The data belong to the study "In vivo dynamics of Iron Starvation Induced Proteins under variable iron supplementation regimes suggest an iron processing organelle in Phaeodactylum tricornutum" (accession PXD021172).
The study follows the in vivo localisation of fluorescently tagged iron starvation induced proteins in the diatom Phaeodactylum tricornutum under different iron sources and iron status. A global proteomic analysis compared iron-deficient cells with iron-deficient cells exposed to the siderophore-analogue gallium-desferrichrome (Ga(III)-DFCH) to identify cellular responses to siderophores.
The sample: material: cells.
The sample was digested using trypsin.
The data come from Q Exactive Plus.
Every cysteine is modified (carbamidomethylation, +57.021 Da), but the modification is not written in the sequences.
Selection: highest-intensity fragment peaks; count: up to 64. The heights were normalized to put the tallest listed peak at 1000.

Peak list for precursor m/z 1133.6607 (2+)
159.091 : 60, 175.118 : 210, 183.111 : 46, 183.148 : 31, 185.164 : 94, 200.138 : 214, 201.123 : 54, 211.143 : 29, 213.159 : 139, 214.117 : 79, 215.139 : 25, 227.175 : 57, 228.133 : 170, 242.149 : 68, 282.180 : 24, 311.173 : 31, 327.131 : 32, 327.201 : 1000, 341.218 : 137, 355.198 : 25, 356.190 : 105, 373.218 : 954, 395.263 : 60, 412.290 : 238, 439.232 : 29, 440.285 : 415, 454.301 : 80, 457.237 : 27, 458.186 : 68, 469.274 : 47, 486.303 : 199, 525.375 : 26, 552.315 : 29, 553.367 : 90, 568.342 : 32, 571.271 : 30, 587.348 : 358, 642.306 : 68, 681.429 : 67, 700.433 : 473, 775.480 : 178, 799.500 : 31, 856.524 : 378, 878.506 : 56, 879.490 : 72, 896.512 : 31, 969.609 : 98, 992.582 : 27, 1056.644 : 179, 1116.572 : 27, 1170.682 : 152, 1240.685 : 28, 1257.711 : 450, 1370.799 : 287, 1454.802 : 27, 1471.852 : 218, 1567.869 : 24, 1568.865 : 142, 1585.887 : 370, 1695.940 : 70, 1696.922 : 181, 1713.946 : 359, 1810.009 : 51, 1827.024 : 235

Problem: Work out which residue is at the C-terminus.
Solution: Arginine [R].

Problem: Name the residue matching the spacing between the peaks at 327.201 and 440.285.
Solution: The peaks are 113.084 apart, matching leucine or isoleucine (L/I) with residue mass 113.084.

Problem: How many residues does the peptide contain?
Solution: 21 residues.

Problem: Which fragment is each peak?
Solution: {"b3": 327.20, "y3": 373.22, "y6": 700.43, "y12": 1257.71, "b4": 440.29, "y8": 856.52, "y15": 1585.89, "y16": 1713.95, "y5": 587.35, "y13": 1370.80, "a4": 412.29, "y17": 1827.02, "y14": 1471.85, "int. NI-28": 200.14, "y1": 175.12, "y4": 486.30, "y16-17": 1696.92, "y10": 1056.64, "int. NI": 228.13, "y11": 1170.68, "y15-17": 1568.87, "b2": 213.16, "int. NIL": 341.22, "y3-17": 356.19, "y9": 969.61, "a2": 185.16, "b5": 553.37, "int. VN": 214.12, "b8-17": 879.49, "y16-18": 1695.94, "int. LQ": 242.15, "b6": 681.43, "int. IL": 227.18, "b8-18": 878.51, "int. LS": 201.12, "y17-17": 1810.01, "y4-17": 469.27, "int. LS-18": 183.11, "int. LP-28": 183.15, "y7": 799.50, "b8": 896.51, "int. LP": 211.14, "y12-17": 1240.69, "b9-17": 992.58, "y14-17": 1454.80, "int. LQNT": 457.24, "a5": 525.38, "int. TL": 215.14, "y15-18": 1567.87}

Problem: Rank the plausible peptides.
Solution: IVNILQNTLSNSIGVITLPTR (prob. 99%)

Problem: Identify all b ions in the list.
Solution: b2, b3, b4, b5, b6 and b8.